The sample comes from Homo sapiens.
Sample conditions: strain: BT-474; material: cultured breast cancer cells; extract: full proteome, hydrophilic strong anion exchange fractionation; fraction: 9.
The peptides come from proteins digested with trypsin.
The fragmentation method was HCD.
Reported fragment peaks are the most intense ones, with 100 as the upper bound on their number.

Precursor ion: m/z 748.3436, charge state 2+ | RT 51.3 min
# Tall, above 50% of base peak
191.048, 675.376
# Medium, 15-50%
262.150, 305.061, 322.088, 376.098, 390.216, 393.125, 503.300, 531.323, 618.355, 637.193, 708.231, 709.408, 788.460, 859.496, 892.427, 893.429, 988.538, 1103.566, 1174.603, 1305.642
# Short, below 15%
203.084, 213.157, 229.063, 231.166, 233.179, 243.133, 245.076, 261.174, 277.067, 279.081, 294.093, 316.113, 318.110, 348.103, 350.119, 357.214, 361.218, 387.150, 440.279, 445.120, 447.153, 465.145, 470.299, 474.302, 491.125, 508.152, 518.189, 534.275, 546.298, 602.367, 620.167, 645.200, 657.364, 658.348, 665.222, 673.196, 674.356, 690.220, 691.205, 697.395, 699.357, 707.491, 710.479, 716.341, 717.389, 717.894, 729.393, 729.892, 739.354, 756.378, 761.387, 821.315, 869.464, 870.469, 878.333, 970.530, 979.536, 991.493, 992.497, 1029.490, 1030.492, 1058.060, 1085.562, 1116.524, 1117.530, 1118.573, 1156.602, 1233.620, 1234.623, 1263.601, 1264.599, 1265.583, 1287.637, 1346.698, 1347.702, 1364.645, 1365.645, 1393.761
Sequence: [Carbamyl]-M[Oxidation]MADEALGSGLVSR, probability 99%
Mods: carbamylation on the N-terminus and oxidation on M1; Molecular formula: C59H102N18O23S2; Explained intensity: 62%; Bonds covered: 12 of 13; Organism: Homo sapiens; Residues the ladder does not order: S13-R14
Matched peaks: b1 191.048, MA internal 203.084, DE internal 245.076, y2 262.150, a2 294.093, ADE internal 316.113, MAD internal 318.110, b2 322.088, SGLV internal 357.214, y3 361.218, ADEA internal 387.150, b3 393.125, MADE internal 447.153, y4 474.302, b4 508.152, y5 531.323, y6 618.355, b5 637.193, y7-H2O 657.364, y7-NH3 658.348, y7 675.376, b6-H2O 690.220, b6 708.231, y8 788.460, b7 821.315, y9 859.496, b8 878.333, y10-H2O 970.530, y10 988.538, y11-H2O 1085.562, y11 1103.566, y12-H2O 1156.602, y12 1174.603, y13-H2O 1287.637, y13 1305.642